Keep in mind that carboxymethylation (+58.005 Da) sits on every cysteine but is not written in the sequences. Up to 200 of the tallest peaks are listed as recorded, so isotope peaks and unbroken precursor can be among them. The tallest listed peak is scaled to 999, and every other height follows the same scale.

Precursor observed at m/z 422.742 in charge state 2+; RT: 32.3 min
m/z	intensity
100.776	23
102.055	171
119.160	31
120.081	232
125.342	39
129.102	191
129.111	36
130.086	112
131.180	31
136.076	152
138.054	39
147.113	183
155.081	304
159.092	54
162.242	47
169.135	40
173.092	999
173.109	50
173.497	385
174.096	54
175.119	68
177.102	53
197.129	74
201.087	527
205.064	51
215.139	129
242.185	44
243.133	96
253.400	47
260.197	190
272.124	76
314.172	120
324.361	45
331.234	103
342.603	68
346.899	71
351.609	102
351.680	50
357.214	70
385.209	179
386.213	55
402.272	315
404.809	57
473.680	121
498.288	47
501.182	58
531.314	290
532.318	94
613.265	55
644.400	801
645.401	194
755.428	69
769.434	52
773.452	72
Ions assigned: y1 +K at 147.113, y2 +L at 260.197, y3 +A at 331.234, y4 +A at 402.272, y5 +E at 531.314, y6 +L at 644.400, b2 +AE at 201.087, b3 +L at 314.172, y1-H2O at 129.102, y1-NH3 at 130.086, y2-H2O at 242.185, y7-H2O at 755.428, a2 at 173.092, internal-EL-CO at 215.139, internal-EL at 243.133, internal-EAA at 272.124, internal-LEAA at 385.209, imm(E) at 102.055, a2 iso1 at 174.096, internal-LEAA iso1 at 386.213, y5 iso1 at 532.318, y6 iso1 at 645.401
Hits: {"AELEAALK": 0.99}
Modified residues: none; Formula: C37H65N9O13; Calculated mass: 843.4702 Da; Backbone bonds with an ion: 6 of 7; Neutral mass: 843.469 Da

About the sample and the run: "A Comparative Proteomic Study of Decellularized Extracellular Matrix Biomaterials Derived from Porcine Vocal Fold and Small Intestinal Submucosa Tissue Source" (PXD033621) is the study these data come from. Sample from Sus scrofa. Sample conditions: material: vocal fold; treatment: native (not decellularized). The peptides come from proteins digested with trypsin. Measured on Orbitrap Fusion.